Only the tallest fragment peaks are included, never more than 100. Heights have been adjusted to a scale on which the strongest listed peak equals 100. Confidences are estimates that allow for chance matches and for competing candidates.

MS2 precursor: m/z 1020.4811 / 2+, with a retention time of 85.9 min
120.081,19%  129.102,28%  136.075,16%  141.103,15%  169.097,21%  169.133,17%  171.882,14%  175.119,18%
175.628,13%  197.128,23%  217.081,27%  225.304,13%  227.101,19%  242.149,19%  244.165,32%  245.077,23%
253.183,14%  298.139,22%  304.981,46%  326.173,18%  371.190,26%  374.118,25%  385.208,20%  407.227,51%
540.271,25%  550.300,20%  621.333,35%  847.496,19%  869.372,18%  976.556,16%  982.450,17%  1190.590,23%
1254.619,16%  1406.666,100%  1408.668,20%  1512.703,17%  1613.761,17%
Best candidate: VPETTEEM[+15.9949]MELIAFVER
Posterior probability: 55%
Alternatives: VPETTEEMM[+15.9949]ELIAFVER, 45%
Too few site-determining ions to place the modification firmly.
Protein's organism: Mus musculus | Precursor neutral mass: 2038.948 Da
Ions assigned, taking the likeliest candidate: imm. F 120.081 | a2 169.133 | y1 175.119 | b2 197.128 | b3 326.173 | y4 550.300 | y5 621.333 | y7 847.496 | y8 976.556 | y10 1254.619 | y12 1512.703 | y13 1613.761

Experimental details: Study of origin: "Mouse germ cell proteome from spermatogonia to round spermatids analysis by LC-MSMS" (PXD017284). This one is from Mus musculus. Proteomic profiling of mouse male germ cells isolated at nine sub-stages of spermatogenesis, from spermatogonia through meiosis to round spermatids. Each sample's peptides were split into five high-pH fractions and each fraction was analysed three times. Sample details: material: male germ cells; time: round spermatids; fraction: fraction 1. Proteolysis: trypsin. Setup: Q Exactive HF, HCD.